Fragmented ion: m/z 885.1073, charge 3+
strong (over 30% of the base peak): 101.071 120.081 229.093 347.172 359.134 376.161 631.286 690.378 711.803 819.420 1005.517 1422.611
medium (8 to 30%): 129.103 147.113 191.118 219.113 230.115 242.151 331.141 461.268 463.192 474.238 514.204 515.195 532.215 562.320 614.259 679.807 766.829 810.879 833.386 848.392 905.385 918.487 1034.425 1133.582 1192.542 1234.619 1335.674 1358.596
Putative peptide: [+57.0215]-NGFSSVQATQLQTTQSVEGATGSAVK
Confidence: 0.75
Other contenders: none in contention
Measured neutral mass: 2652.300 Da
Assigned peaks: immonium Q = 101.071, immonium F = 120.081, y1-H2O = 129.103, y1 = 147.113, b2 = 229.093, internal TQ = 230.115, internal QL = 242.151, b3-NH3 = 359.134, b3 = 376.161, y5 = 461.268, b4 = 463.192, b5-H2O = 532.215, y6 = 562.320, b6-H2O = 631.286, y8 = 690.378, y9 = 819.420, b8 = 848.392, y10 = 918.487, y11 = 1005.517, y12 = 1133.582, y13 = 1234.619, y14 = 1335.674

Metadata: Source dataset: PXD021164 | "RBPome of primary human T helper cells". The sample material stems from Homo sapiens. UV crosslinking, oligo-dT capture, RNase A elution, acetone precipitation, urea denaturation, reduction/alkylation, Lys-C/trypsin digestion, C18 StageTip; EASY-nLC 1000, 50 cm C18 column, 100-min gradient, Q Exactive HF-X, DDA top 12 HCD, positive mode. Recorded for this sample: material: CD4+ T helper cells (TH0 culture); treatment: UV crosslinking; extract: oligo-dT RNA interactome capture eluate, RNase treated. Digestion protease: trypsin. The fragmentation method was HCD.